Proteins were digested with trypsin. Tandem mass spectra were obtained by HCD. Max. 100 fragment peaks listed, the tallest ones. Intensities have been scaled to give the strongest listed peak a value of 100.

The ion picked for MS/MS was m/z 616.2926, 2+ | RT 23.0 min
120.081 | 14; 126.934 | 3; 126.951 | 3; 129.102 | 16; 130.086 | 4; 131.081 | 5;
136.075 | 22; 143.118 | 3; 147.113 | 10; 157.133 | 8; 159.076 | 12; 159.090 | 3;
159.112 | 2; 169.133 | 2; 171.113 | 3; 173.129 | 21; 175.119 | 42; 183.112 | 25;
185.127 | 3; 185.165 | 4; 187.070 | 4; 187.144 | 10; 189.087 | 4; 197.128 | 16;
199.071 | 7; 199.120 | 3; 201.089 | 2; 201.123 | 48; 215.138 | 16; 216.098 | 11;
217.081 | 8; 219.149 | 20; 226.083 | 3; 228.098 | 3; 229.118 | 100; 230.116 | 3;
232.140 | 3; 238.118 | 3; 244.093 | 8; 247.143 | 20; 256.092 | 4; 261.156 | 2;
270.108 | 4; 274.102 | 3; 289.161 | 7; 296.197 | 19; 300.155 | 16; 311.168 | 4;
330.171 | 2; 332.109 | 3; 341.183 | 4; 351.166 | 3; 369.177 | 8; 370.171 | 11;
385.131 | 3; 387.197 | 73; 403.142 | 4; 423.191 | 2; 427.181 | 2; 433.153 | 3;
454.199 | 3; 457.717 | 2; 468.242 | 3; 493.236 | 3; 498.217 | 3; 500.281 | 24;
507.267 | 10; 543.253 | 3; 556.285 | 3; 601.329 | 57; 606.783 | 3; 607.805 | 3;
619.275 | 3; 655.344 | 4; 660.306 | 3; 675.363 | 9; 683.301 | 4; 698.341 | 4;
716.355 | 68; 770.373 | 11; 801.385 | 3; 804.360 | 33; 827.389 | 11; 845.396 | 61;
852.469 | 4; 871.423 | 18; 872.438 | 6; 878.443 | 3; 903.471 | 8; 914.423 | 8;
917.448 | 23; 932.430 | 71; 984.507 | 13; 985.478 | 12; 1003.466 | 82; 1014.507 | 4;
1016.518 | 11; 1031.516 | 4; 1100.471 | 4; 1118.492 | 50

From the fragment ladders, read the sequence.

With a charge of 2+, the precursor at m/z 616.2926 amounts to 1230.571 Da as a neutral molecule.

y-ion series, C-terminus onward, starting at 19.018 (water plus a proton):
y1 175.119: +156.101 = R
y3 387.197: +212.078 = maybe D + P; order not shown
y4 500.281: +113.084 = L/I
y5 601.329: +101.048 = T
y6 716.355: +115.026 = D
y8 932.430: +216.075 = maybe D + T, or E + S; order not shown
y9 1003.466: +71.036 = A
y10 1118.492: +115.026 = D
From the last y ion to the whole peptide (MH+): 113.09 = L/I

b ladder as read from the N-terminus, with a proton (1.007) as the base:
b2 229.118: +228.111 = maybe D + L/I, or E + V, or M + P; order not shown
b3 300.155: +71.037 = A

Together the steps give LDA[216.075 Da]DTL[212.078 Da]R, with each open stretch written as its mass. L stands for leucine or isoleucine, which have the same mass.

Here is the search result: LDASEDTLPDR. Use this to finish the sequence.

SE accounts for the 216.075 gap (calc. 216.075).
PD accounts for the 212.078 gap (calc. 212.080).
The peptide's calculated mass is 1230.573 Da.

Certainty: 0.99
Annotated peaks: 229.118 (b2), 1003.466 (y9), 387.197 (y3), 932.430 (y8), 716.355 (y6), 601.329 (y5), 1118.492 (y10), 201.123 (a2), 175.119 (y1), 500.281 (y4), 300.155 (b3), 215.138 (internal TL), 197.128 (internal TL-18), 159.076 (internal AS), 370.171 (y3-17), 187.144 (internal TL-28), 369.177 (b4-18), 914.423 (y8-18), 217.081 (internal SE), 199.071 (internal SE-18), 131.081 (internal AS-28), 187.070 (internal DA), 256.092 (internal DAS-18), 403.142 (internal DASE), 698.341 (y6-18), 189.087 (internal SE-28), 498.217 (b5-18), 274.102 (internal DAS), 433.153 (internal SEDT), 332.109 (internal SED), 493.236 (y9-18^2+), 457.717 (y8-18^2+)